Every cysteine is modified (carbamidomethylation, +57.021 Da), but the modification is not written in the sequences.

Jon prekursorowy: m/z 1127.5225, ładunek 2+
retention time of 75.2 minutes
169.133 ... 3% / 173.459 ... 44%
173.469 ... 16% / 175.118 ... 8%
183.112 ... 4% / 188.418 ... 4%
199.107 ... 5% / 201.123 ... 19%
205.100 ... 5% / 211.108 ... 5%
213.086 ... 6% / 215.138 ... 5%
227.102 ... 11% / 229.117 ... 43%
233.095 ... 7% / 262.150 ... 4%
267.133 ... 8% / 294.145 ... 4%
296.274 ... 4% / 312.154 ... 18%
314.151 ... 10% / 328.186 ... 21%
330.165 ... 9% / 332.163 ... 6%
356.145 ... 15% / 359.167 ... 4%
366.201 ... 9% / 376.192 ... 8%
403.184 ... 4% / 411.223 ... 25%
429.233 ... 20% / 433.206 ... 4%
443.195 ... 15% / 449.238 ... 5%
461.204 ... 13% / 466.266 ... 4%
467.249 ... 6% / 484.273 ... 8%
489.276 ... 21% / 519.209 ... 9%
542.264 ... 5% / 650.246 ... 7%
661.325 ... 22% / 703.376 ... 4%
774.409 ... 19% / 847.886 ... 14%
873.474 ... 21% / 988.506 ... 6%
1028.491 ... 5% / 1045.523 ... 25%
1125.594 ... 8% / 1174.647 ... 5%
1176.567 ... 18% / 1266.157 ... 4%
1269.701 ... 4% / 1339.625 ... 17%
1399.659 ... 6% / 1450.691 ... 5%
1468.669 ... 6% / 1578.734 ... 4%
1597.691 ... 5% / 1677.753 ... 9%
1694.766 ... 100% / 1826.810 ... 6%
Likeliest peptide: VEVTMPEEYMGDVIGDINSR (uncertain); or VEVTMPEEYMGDVIGDLNSR (uncertain)
I/L variants: identical fragment masses.
Observed mass: 2253.030 Da
Ions assigned, taking the likeliest candidate:
169.133 ... 3% [?] / 173.459 ... 44% [?]
173.469 ... 16% [?] / 175.118 ... 8% [y1]
183.112 ... 4% [?] / 188.418 ... 4% [?]
199.107 ... 5% [int(PE-28)] / 201.123 ... 19% [a2]
205.100 ... 5% [int(TM-28)] / 211.108 ... 5% [b2-18]
213.086 ... 6% [?] / 215.138 ... 5% [?]
227.102 ... 11% [int(PE)] / 229.117 ... 43% [b2]
233.095 ... 7% [int(TM)] / 262.150 ... 4% [y2]
267.133 ... 8% [?] / 294.145 ... 4% [?]
296.274 ... 4% [?] / 312.154 ... 18% [int(EVT-18)]
314.151 ... 10% [int(VTM-18)] / 328.186 ... 21% [b3]
330.165 ... 9% [int(EVT)] / 332.163 ... 6% [int(VTM)]
356.145 ... 15% [int(PEE)] / 359.167 ... 4% [y3-17]
366.201 ... 9% [?] / 376.192 ... 8% [y3]
403.184 ... 4% [?] / 411.223 ... 25% [b4-18]
429.233 ... 20% [b4] / 433.206 ... 4% [?]
443.195 ... 15% [?] / 449.238 ... 5% [?]
461.204 ... 13% [int(EVTM)] / 466.266 ... 4% [?]
467.249 ... 6% [?] / 484.273 ... 8% [?]
489.276 ... 21% [y4] / 519.209 ... 9% [int(PEEY)]
542.264 ... 5% [b5-18] / 650.246 ... 7% [int(PEEYM)]
661.325 ... 22% [y6] / 703.376 ... 4% [?]
774.409 ... 19% [y7] / 847.886 ... 14% [y15^2+]
873.474 ... 21% [y8] / 988.506 ... 6% [y9]
1028.491 ... 5% [y10-17] / 1045.523 ... 25% [y10]
1125.594 ... 8% [?] / 1174.647 ... 5% [?]
1176.567 ... 18% [y11] / 1266.157 ... 4% [?]
1269.701 ... 4% [?] / 1339.625 ... 17% [y12]
1399.659 ... 6% [?] / 1450.691 ... 5% [?]
1468.669 ... 6% [y13] / 1578.734 ... 4% [?]
1597.691 ... 5% [?] / 1677.753 ... 9% [?]
1694.766 ... 100% [y15] / 1826.810 ... 6% [?]

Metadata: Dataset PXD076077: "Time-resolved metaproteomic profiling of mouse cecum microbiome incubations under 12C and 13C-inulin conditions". Cecal microbial cells incubated anaerobically at 37 °C in 10-fold diluted Gifu medium with 4 g/l inulin or U-13C-inulin; proteins trypsin-digested; label-free DDA LC-MS/MS on Orbitrap Fusion. Cleaved with trypsin. How were the spectra acquired? On Orbitrap Fusion, using HCD.